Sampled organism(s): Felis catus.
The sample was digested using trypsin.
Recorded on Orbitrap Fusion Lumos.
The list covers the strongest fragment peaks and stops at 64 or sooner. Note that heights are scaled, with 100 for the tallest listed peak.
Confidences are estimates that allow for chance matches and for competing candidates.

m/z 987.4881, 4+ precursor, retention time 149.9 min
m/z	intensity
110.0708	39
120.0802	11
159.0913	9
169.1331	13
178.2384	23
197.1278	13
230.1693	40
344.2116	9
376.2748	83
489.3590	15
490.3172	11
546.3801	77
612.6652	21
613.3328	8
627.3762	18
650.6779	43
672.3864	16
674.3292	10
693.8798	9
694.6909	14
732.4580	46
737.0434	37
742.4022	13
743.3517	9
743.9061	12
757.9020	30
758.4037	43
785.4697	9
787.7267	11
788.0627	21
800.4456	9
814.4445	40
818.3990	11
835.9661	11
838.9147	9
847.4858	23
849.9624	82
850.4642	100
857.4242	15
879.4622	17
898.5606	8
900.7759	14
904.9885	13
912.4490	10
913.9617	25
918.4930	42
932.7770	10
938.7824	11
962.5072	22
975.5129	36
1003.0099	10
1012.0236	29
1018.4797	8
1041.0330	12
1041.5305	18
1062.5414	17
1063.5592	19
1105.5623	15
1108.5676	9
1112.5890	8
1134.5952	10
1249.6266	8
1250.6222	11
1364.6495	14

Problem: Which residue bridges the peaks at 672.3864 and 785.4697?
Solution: The residue matching the gap of 113.0833 is leucine or isoleucine (L/I), residue mass 113.0841.

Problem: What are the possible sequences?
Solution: (+229.16)-NLSQILSDREEIAHNMQC(+57.02)TLDDATDDWGIK(+229.16)
Reliability: very strong, 99%
Could also be: none

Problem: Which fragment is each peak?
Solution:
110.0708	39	immonium H
120.0802	11	?
159.0913	9	immonium W
169.1331	13	?
178.2384	23	?
197.1278	13	?
230.1693	40	whole tag
344.2116	9	b1
376.2748	83	y1
489.3590	15	y2
490.3172	11	?
546.3801	77	y3
612.6652	21	b14+++
613.3328	8	?
627.3762	18	?
650.6779	43	b15+++
672.3864	16	b4
674.3292	10	?
693.8798	9	?
694.6909	14	?
732.4580	46	y4
737.0434	37	b17+++
742.4022	13	?
743.3517	9	?
743.9061	12	?
757.9020	30	b11++
758.4037	43	b11++ M+1
785.4697	9	b5
787.7267	11	?
788.0627	21	?
800.4456	9	?
814.4445	40	b12++
818.3990	11	?
835.9661	11	?
838.9147	9	?
847.4858	23	y5
849.9624	82	b13++
850.4642	100	b13++ M+1
857.4242	15	?
879.4622	17	?
898.5606	8	b6
900.7759	14	?
904.9885	13	?
912.4490	10	?
913.9617	25	?
918.4930	42	b14++
932.7770	10	?
938.7824	11	?
962.5072	22	y6
975.5129	36	b15++
1003.0099	10	?
1012.0236	29	?
1018.4797	8	?
1041.0330	12	b16++
1041.5305	18	b16++ M+1
1062.5414	17	?
1063.5592	19	y7
1105.5623	15	?
1108.5676	9	?
1112.5890	8	?
1134.5952	10	y8
1249.6266	8	y9
1250.6222	11	y9 M+1
1364.6495	14	y10